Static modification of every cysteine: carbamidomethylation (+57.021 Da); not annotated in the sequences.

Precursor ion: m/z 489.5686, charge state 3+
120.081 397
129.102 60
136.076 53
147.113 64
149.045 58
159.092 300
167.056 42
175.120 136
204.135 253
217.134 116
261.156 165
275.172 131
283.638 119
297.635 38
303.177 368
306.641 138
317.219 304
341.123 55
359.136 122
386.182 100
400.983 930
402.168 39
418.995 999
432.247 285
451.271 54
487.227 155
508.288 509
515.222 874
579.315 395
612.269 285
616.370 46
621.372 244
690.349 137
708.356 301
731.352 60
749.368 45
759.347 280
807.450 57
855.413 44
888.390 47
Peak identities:
y1 +K 147.113
y2 +G 204.135
y3 +L 317.219
y4 +N[Deamidated] 432.247
y5 +F 579.315
y6 +E 708.356
b3 +DRN 386.182
b4 +E 515.222
b5 +P 612.269
b5 2+ 306.641
b6 +F 759.347
b7 +E 888.390
y1-H2O 129.102
y6-H2O 690.349
b5-H2O 2+ 297.635
a4 487.227
a6 731.352
imm. F 120.081
Peptide: DRNEPFEFN[Deamidated]LGK
Probability: 99%
Close rivals: nothing close
Modified residues: deamidation on N9
Monoisotopic mass: 1465.6838 Da
Observed mass: 1465.684 Da
Residues the ladder does not order: D1-N3

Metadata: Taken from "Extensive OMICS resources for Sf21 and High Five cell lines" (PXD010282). Organisms in this study: Spodoptera frugiperda and Trichoplusia ni. Experimental condition: strain: High Five; material: cells; extract: tryptic peptides, high pH reversed-phase prefractionated; method: MaxQuant Andromeda peak list, HCD FTMS. The proteins had been digested by trypsin. Fragment peaks have been charge-reduced to 1+ wherever their charge could be determined.